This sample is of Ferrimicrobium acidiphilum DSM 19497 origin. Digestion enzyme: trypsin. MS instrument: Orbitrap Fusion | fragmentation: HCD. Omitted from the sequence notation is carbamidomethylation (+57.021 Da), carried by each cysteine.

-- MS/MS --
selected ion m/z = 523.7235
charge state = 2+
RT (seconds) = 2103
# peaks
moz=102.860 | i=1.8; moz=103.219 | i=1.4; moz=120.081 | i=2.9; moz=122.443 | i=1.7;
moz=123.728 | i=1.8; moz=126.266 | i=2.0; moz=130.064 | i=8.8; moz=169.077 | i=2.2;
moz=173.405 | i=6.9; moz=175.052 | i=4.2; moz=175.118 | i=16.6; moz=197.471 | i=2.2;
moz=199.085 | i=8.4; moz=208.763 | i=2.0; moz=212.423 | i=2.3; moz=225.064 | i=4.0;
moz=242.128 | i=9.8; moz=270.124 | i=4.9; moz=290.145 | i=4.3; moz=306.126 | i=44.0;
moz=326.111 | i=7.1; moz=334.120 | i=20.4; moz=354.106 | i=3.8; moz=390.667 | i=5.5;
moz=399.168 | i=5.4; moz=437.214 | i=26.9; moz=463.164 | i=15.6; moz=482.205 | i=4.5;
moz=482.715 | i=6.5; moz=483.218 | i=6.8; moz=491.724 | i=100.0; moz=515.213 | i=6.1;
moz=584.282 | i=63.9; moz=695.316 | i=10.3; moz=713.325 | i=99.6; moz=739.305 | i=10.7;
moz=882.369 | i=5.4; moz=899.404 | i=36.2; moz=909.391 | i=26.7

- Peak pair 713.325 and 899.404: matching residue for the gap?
  Difference 186.079, in line with tryptophan (W) (residue mass 186.079).

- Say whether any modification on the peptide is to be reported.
  Yes; oxidation on M1.

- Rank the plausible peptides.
  M[Oxidation]WEFFDR [0.99]

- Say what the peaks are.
  120.081 is imm. F | 175.118 is y(1) | 270.124 is b(2)-CH4SO | 290.145 is y(2) | 306.126 is a(2) | 334.120 is b(2) | 399.168 is b(3)-CH4SO | 437.214 is y(3) | 463.164 is b(3) | 491.724 is p-CH4SO^2 | 515.213 is p-NH3^2 | 584.282 is y(4) | 695.316 is y(5)-H2O | 713.325 is y(5) | 882.369 is y(6)-NH3 | 899.404 is y(6)

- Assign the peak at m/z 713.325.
  The peak at m/z 713.325 belongs to y(5), i.e. the last 5 residues (EFFDR), charge 1+.